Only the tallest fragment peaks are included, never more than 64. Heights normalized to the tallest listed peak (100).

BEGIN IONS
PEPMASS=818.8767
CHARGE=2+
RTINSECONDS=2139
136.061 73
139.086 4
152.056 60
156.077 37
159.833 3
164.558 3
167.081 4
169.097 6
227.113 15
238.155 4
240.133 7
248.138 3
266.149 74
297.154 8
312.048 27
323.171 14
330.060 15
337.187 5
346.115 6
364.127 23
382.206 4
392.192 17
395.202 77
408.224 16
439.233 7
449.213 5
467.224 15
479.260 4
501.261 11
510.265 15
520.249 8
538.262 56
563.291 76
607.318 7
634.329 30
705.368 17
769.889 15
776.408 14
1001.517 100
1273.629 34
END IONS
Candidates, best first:
  APAGPSLEETSVSS(+79.97)PK 25%
  APAGPS(+79.97)LEETSVSSPK 25%
  APAGPSLEETSVS(+79.97)SPK 10%
Explained peaks (best match): 169.097 [b2]; 240.133 [b3]; 297.154 [b4]; 705.368 [b8-H2O]; 769.889 [parent-H3PO4^2]

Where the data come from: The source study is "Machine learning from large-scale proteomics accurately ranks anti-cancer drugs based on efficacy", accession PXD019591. Sampled organism(s): Homo sapiens. Sample conditions: material: cancer cell line. Proteolysis was carried out with trypsin. The spectra were recorded on Q Exactive Plus.